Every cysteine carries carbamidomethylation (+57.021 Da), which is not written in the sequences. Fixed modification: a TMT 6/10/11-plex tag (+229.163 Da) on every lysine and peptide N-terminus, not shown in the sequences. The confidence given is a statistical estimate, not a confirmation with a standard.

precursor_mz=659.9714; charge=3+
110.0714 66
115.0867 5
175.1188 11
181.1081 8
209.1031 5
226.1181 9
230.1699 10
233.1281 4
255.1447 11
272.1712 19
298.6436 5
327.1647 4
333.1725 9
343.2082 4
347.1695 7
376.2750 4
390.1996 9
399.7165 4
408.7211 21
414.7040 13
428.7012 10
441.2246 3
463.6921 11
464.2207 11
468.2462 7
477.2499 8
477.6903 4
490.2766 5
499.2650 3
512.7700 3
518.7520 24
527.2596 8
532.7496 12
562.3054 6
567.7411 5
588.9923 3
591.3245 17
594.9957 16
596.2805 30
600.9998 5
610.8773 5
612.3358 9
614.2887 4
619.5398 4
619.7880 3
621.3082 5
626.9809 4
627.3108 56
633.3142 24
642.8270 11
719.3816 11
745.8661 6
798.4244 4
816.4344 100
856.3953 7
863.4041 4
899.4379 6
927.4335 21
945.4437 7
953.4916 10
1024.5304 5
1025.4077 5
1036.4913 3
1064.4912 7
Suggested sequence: CHS[+79.9663]PYAHPQTFAPR [high, 99%]
Chemical formula: C82[13C]4H126N24[15N]O25PS
Calculated monoisotopic mass: 1976.8920 Da
Mass error: +0.2 ppm
Share of listed intensity explained: 75%
Backbone bonds with an ion: 12 of 13
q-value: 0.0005
Protein's organism: Danio rerio
Residues the ladder does not order: P4-Y5
Assigned peaks: 110.0714 Imm-H; 175.1188 y1; 181.1081 int(AH-CO); 209.1031 int(AH); 226.1181 int(PQ); 230.1699 intact tag; 255.1447 y2-NH3; 272.1712 y2; 298.6436 b3-H3PO4^2; 327.1647 int(PQT); 343.2082 y3; 347.1695 b4-H3PO4^2; 390.1996 b1; 399.7165 y7-H2O^2; 408.7211 y7^2; 428.7012 b5-H3PO4^2; 464.2207 b6-H3PO4^2; 468.2462 y8-H2O^2; 477.2499 y8^2; 477.6903 b5^2; 490.2766 y4; 499.2650 a2; 512.7700 y9^2; 527.2596 b2; 532.7496 b7-H3PO4^2; 591.3245 y5; 596.2805 b3-H3PO4; 627.3108 precursor-H3PO4^3; 642.8270 y11^2; 719.3816 y6; 745.8661 y13-H3PO4^2; 798.4244 y7-H2O; 816.4344 y7; 856.3953 b5-H3PO4; 927.4335 b6-H3PO4; 953.4916 y8; 1024.5304 y9; 1025.4077 b6; 1064.4912 b7-H3PO4

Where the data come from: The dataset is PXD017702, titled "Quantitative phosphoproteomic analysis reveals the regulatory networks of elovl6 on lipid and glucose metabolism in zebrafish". Sampled organism(s): Danio rerio. Proteins were proteolysed with trypsin. The peptide ions were fragmented by HCD; the mass spectrometer was Q Exactive Plus.